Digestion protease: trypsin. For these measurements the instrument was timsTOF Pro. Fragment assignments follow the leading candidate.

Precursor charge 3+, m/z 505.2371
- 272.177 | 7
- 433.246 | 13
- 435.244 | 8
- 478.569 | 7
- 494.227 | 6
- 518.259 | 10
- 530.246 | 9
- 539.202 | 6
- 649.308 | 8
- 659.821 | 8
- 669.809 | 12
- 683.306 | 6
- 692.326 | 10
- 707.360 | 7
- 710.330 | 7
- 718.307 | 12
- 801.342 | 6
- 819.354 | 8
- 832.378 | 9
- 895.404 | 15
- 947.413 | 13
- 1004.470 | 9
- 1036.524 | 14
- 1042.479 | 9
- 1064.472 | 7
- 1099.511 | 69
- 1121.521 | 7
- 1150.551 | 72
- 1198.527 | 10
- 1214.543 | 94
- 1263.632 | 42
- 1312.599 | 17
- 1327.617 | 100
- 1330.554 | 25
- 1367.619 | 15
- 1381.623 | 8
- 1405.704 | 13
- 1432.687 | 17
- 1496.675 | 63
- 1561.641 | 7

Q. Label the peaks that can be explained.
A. 433.25 = y4 | 649.31 = y6 | 1099.51 = y9 | 1214.54 = y10 | 1327.62 = y11 | 1367.62 = b11 | 530.25 = y5-H2O | 1263.63 = y11-CH4SO | 272.18 = a2

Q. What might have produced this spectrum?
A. WIDM[+15.9949]RFTDTQGK
Confidence in the match: almost certain

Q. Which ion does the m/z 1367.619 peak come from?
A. Assignment for m/z 1367.619: b11, i.e. the first 11 residues (WIDMRFTDTQG), charge 1+.

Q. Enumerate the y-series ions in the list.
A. y4, y6, y9, y10 and y11.

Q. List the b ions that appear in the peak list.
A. b11.

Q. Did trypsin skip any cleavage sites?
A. 1 altogether: after R5.